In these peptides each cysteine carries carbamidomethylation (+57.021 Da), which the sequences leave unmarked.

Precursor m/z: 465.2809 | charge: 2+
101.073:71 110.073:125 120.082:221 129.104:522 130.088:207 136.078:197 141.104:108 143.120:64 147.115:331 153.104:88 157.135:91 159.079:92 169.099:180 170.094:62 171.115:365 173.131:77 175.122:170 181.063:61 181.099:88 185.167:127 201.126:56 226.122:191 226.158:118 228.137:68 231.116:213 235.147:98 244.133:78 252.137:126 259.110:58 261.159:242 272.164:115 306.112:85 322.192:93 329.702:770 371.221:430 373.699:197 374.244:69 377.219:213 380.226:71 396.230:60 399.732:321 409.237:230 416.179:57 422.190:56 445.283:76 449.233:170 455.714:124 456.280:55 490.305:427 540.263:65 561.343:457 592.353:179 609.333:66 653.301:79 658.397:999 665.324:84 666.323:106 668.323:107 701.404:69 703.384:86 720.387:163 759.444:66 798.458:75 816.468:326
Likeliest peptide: IGTPAITTR
Match probability: 0.99
Also possible: none
Mods: none | Calculated mass: 928.5342 Da | Mass error: +14.0 ppm | Bonds covered: 7 of 8 | Stretches of unproven order: none
Annotated peaks: int. PA-CO 141.104; a2 143.120; b2-H2O 153.104; int. GT 159.079; int. PA 169.099; b2 171.115; y1 175.122; b3 272.164; y6 2+ 329.702; y7-H2O 2+ 371.221; y3 377.219; y7 2+ 380.226; y8-H2O 2+ 399.732; parent-H2O 2+ 456.280; y4 490.305; y5 561.343; y6 658.397; y7 759.444; y8-H2O 798.458; y8 816.468

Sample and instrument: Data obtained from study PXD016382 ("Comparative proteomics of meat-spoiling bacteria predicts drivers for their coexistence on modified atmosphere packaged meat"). Conditions of this sample: material: bacterial cells; medium: meat simulation medium; time: exponential growth phase. Peptides were generated by digestion with trypsin. The instrument in this experiment was Q Exactive HF-X; ions were fragmented by HCD.